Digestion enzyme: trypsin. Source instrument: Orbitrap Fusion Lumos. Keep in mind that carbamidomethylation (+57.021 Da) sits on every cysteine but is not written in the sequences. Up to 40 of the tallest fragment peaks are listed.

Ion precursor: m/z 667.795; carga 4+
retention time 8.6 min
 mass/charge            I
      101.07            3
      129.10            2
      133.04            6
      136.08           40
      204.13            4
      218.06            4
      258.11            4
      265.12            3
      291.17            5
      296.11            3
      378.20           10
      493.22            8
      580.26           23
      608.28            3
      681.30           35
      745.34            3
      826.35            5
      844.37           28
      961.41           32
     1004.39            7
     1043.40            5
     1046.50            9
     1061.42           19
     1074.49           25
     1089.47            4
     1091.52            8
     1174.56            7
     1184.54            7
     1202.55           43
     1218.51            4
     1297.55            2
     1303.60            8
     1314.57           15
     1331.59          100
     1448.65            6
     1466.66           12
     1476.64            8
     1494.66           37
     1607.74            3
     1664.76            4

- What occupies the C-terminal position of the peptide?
  K, lysine.

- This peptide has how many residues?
  Residue count: 23.

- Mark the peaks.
  1331.59 is b11, 1202.55 is b10, 136.08 is immonium Y, 1494.66 is b12, 681.30 is y7, 961.41 is b8, 844.37 is y8, 1074.49 is b9, 580.26 is y6, 1061.42 is y10, 1314.57 is b11-NH3, 1466.66 is a12, 378.20 is y4, 1046.50 is a9, 1303.60 is a11, 1476.64 is b12-H2O, 493.22 is y5, 1004.39 is y9, 1174.56 is a10, 1184.54 is b10-H2O, 133.04 is immonium C(cam), 291.17 is y3, 1043.40 is y10-H2O, 826.35 is y8-H2O, 258.11 is int QE, 204.13 is y2, 218.06 is int GC, 1664.76 is b14, 1607.74 is b13, 745.34 is b6, 101.07 is immonium Q, 608.28 is b5, 265.12 is int YT, 129.10 is y1-H2O

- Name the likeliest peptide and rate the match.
  INNHEHTDIQEYIGCYTSDSSGK - 0.99

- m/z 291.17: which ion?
  m/z 291.17 is assigned as y3, that is, the last 3 residues (SGK), charge 1+.

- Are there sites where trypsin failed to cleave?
  No, none.

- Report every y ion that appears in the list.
  y2, y3, y4, y5, y6, y7, y8, y9 and y10.